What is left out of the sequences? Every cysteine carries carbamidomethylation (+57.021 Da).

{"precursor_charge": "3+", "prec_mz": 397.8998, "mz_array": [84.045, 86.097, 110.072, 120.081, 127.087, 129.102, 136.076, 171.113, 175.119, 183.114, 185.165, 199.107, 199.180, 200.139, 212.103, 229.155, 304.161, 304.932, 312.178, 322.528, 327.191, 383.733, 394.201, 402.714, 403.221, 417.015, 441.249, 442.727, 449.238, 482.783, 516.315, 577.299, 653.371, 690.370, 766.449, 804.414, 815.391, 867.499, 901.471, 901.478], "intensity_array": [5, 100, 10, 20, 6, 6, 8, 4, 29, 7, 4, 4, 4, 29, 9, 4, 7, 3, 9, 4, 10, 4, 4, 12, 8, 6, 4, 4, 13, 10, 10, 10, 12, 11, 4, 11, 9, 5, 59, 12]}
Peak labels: 175.119 is y(1) +R; 304.161 is y(2) +E; 516.315 is y(4) +LV; 653.371 is y(5) +H; 327.191 is y(5)^2; 766.449 is y(6) +L; 383.733 is y(6)^2; 867.499 is y(7) +T; 482.783 is y(8)^2 +P; 200.139 is a(2); 171.113 is internal-PT-CO; 199.107 is internal-PT; 84.045 is immonium E-H2O; 86.097 is immonium L/I; 110.072 is immonium H
Sequence: NLPTLHLVER
Confidence: almost certain
Close rivals: nothing close
Error: +0.3 ppm | Explained intensity: 50% | Cleavages seen: 7 of 9 | Precursor neutral mass: 1190.678 Da | Stretches of unproven order: N1-L2, L7-V8

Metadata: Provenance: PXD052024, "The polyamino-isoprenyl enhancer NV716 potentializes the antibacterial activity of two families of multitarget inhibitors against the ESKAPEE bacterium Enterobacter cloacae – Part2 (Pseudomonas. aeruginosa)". The biological source of the sample is Pseudomonas aeruginosa BWHPSA046. Experimental condition: strain: PAO1; material: total cell lysate; extract: streptavidin enrichment of desthiobiotin-clicked proteins. Digestion: trypsin. The instrument in this experiment was Q Exactive Plus. The peak lists were processed by MaxQuant, which moves fragments of known charge to their 1+ m/z.